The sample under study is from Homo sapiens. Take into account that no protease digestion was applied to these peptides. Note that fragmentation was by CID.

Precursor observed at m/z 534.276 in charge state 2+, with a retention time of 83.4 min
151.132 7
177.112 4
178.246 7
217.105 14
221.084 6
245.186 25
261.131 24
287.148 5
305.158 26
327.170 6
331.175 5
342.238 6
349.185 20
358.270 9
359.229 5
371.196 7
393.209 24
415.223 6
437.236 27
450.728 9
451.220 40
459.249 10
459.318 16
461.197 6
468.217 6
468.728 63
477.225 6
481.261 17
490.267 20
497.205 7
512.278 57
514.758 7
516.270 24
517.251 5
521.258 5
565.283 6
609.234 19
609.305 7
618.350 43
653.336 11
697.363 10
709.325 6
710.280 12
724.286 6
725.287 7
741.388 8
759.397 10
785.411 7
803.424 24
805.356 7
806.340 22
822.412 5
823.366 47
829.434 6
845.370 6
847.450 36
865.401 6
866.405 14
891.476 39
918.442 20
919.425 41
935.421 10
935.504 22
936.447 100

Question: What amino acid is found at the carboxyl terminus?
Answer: L/I, that is, leucine or isoleucine.

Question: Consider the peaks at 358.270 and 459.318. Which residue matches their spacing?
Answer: They sit 101.048 apart, and that matches threonine (T) (residue mass 101.048).

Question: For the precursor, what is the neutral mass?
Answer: It is 1066.537 Da, since (m/z − 1.00728) × 2 gives that value.

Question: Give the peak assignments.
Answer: 245.186 (y2), 358.270 (y3), 459.318 (y4), 609.234 (b5), 710.280 (b6), 823.366 (b7), 936.447 (b8), 805.356 (b7-H2O), 806.340 (b7-NH3), 918.442 (b8-H2O), 919.425 (b8-NH3)

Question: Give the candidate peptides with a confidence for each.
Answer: FMDNTTLLI (very likely, 90%)

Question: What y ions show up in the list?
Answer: y2, y3 and y4.

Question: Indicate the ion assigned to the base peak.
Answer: The signal at m/z 936.447 corresponds to b8, namely the first 8 residues (FMDNTTLL), charge 1+.

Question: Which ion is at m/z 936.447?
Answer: Ion b8 is the peak at m/z 936.447: the first 8 residues (FMDNTTLL), charge 1+.

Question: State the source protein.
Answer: Serine/threonine-protein kinase Nek9 (NEK9, Q8TD19), residues 118 to 126.